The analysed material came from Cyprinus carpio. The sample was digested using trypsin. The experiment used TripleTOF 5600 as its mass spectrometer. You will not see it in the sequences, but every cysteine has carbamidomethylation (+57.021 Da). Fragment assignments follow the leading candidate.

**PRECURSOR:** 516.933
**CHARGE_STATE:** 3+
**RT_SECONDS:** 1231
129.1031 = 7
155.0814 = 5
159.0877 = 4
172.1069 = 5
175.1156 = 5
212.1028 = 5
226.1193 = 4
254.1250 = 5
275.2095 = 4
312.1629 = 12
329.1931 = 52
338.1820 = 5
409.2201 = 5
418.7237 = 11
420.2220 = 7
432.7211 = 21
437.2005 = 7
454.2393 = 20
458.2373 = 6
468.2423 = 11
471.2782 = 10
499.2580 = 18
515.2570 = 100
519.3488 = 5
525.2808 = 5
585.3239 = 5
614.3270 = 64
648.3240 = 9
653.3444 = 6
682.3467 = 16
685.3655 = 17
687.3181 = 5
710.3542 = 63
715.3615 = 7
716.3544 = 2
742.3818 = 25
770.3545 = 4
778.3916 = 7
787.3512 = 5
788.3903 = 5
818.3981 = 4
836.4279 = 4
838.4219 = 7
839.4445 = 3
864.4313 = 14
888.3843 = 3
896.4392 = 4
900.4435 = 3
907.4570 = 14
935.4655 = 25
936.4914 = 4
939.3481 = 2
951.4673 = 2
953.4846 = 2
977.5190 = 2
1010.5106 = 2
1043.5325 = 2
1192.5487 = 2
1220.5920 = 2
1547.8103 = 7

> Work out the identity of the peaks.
{"y(5)": 515.2570, "y(6)": 614.3270, "b(8)": 710.3542, "y(3)": 329.1931, "y(8)": 742.3818, "b(11)": 935.4655, "b(10) 2+": 432.7211, "b(5)": 499.2580, "y(7)": 685.3655, "b(10)": 864.4313, "y(3)-NH3": 312.1629, "b(11) 2+": 468.2423, "y(9) 2+": 420.2220, "b(7)": 653.3444, "y(4)": 458.2373, "int PG": 155.0814, "y(1)": 175.1156, "int PGG": 212.1028, "int PGA": 226.1193, "y(9)": 839.4445, "y(11)": 953.4846, "b(14)": 1220.5920}

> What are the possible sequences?
GDRGLPGGPGAVGEPGR (confidence 99%)

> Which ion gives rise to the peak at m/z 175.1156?
The ion y(1) accounts for m/z 175.1156: the last residue (R), charge 1+.

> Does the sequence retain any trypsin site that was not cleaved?
Count: 1. Location: after R3.

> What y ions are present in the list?
y1, y3, y4, y5, y6, y7, y8, y9 and y11.

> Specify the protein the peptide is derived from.
Collagen alpha-2(I) chain-like isoform X1 (LOC109063376, A0A9Q9XHP7), residues 870 to 886; the same sequence is also encoded elsewhere (other genes: 39).